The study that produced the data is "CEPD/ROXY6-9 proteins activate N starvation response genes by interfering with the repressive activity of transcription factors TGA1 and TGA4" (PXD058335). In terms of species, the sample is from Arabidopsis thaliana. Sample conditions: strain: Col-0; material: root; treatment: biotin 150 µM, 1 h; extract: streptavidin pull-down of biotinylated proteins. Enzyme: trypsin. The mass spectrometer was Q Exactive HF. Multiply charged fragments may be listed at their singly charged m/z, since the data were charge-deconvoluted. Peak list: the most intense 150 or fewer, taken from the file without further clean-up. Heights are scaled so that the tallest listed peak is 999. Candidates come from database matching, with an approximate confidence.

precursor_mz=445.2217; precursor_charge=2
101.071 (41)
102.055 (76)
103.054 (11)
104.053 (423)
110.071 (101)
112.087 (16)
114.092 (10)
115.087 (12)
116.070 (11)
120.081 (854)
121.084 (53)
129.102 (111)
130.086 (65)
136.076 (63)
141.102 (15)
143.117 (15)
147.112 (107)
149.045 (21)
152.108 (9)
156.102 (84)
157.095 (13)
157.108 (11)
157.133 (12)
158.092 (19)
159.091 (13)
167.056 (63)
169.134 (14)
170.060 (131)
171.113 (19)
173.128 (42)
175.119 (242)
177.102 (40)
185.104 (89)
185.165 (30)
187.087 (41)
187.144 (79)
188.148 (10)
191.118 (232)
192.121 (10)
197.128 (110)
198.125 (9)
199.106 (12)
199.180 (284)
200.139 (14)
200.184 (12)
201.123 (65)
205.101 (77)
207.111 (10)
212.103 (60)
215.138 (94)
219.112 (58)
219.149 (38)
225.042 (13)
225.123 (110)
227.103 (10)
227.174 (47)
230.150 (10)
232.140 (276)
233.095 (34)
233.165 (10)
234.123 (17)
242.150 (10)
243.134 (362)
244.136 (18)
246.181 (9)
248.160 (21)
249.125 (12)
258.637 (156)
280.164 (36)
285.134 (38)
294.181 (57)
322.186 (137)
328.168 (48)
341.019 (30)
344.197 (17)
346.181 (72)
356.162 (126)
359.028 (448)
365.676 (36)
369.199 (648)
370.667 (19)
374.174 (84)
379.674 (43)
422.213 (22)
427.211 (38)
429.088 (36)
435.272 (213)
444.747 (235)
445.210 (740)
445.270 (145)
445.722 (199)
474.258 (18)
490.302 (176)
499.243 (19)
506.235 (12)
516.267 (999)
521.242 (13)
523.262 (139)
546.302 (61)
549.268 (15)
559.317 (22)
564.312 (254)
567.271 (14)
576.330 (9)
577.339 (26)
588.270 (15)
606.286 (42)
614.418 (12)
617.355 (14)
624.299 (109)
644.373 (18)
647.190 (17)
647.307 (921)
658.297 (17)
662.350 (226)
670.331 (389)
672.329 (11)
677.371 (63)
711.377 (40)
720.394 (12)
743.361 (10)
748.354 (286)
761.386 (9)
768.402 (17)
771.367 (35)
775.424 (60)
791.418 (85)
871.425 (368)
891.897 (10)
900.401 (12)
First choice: [+27.9949]-LTMFHGR
Assignment confidence: high, 85%
Also possible: other (very low, 15%)
PTMs: formylation on the N-terminus; Molecular formula: C39H60N12O10S; Theoretical neutral mass: 888.4276 Da; Precursor mass error: +1.4 ppm; Intensity explained: 46%; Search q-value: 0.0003; Residues the ladder does not order: none
Annotation: 516.267 = y4+, 647.307 = y5+, 120.081 = immonium F, 369.199 = y3+, 104.053 = immonium M, 243.134 = b2+, 748.354 = y6+, 232.140 = y2+, 175.119 = y1+, 258.637 = y4++, 356.162 = b3-H2O+, 225.123 = b2-H2O+, 110.071 = immonium H, 215.138 = a2+, 374.174 = b3+, 205.101 = int. TM-CO, 346.181 = a3+, 121.084 = immonium F isotope, 285.134 = int. FH, 365.676 = y6-H2O++, 233.095 = int. TM, 158.092 = y1-NH3+, 499.243 = y4-NH3+, 244.136 = b2+ isotope, 658.297 = b5+, 112.087 = immonium R-NH3, 521.242 = b4+, 157.108 = y1-H2O+, 114.092 = a1+